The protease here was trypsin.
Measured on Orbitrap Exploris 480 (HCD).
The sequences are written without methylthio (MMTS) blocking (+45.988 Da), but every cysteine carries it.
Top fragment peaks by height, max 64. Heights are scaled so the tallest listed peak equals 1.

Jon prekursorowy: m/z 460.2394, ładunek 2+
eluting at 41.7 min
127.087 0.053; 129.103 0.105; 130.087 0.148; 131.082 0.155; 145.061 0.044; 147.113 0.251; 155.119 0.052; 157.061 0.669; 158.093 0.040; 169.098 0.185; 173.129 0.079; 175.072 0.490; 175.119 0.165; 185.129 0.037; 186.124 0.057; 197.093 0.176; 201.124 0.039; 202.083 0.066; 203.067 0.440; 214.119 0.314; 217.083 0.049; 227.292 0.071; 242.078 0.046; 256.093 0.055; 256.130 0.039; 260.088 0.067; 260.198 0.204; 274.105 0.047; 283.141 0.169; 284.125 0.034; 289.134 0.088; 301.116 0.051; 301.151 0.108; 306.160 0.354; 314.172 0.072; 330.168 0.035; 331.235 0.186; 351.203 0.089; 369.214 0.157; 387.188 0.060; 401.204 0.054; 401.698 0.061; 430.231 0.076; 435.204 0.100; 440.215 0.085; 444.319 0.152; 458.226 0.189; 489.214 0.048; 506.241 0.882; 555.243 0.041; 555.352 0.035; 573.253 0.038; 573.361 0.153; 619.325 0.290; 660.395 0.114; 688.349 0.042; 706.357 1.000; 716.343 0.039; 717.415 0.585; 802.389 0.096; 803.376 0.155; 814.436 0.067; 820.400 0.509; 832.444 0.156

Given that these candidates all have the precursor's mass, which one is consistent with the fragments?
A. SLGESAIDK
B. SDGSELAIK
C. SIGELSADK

SDGSELAIK, choice B.

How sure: near certain
Assigned peaks: 717.415: y7; 175.072: a2; 203.067: b2; 147.113: y1; 260.198: y2; 331.235: y3; 832.444: y8; 573.361: y5; 444.319: y4; 130.087: y1-NH3; 660.395: y6; 129.103: y1-H2O; 314.172: internal ELA; 260.088: b3; 814.436: y8-H2O; 387.188: internal GSEL; 256.093: internal GSE-H2O; 401.204: internal SELA; 274.105: internal GSE; 242.078: b3-H2O; 555.352: y5-H2O; 330.168: internal SEL